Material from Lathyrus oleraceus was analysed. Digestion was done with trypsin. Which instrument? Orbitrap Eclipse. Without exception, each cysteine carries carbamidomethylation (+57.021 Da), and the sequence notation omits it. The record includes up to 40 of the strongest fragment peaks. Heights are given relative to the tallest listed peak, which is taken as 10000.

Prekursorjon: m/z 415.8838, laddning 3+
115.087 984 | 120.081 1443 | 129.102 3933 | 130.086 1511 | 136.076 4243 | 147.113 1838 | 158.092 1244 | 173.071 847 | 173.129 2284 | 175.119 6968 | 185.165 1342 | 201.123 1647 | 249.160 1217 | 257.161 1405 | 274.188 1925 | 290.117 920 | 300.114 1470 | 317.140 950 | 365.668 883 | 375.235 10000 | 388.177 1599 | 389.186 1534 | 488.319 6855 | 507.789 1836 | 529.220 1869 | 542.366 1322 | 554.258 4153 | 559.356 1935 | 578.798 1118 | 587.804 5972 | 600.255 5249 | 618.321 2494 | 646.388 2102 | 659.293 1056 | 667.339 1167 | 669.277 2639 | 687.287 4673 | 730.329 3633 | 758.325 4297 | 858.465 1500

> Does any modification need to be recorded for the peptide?
Yes. Present: deamidation on N5.

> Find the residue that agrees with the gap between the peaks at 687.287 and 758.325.
The gap is 71.038, which matches alanine (A), residue mass 71.037.

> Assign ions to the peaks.
y1-NH3 at 158.092, internal TV-CO at 173.129, y1 at 175.119, internal TV at 201.123, y2-NH3 at 257.161, y2 at 274.188, internal CR at 317.140, y3 at 375.235, b3 at 388.177, y4 at 488.319, y9²⁺ at 507.789, internal CRPN[Deamidated] at 529.220, y5 at 559.356, y10-H2O²⁺ at 578.798, y10²⁺ at 587.804, b5 at 600.255, y6 at 646.388, a6 at 659.293, b6-H2O at 669.277, b6 at 687.287, a7 at 730.329, b7 at 758.325, y8 at 858.465

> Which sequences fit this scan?
  ACRPN[Deamidated]SALTVR - 98%